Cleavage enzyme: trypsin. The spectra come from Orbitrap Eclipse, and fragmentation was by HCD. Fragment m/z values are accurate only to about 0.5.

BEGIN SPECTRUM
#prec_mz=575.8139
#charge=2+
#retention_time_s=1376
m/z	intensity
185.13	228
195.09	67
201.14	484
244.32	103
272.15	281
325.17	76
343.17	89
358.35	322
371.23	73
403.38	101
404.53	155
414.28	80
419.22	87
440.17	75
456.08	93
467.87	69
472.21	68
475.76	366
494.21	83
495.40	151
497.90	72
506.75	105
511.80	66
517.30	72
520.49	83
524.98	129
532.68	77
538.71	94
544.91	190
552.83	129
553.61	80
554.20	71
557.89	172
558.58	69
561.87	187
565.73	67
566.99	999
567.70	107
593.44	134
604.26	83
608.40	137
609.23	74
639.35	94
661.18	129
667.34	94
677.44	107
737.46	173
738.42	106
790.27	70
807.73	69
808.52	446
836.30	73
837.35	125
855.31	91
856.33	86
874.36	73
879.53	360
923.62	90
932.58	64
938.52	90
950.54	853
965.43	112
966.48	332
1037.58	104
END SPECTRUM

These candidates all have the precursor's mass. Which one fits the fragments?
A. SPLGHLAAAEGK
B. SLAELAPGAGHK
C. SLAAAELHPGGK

Candidate C. Matched b and y ions per candidate: 4 for A, 7 for B and 15 for C.

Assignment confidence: confident, 99%
Fragment assignments: b2 at 201.14, a3 at 244.32, b3 at 272.15, b4-H2O at 325.17, b4 at 343.17, y4 at 358.35, b5 at 414.28, y10²⁺ at 475.76, y5 at 495.40, p-H2O²⁺ at 566.99, y6 at 608.40, y7 at 737.46, y7 iso1 at 738.42, y8 at 808.52, y9 at 879.53, y10-H2O at 932.58, y10 at 950.54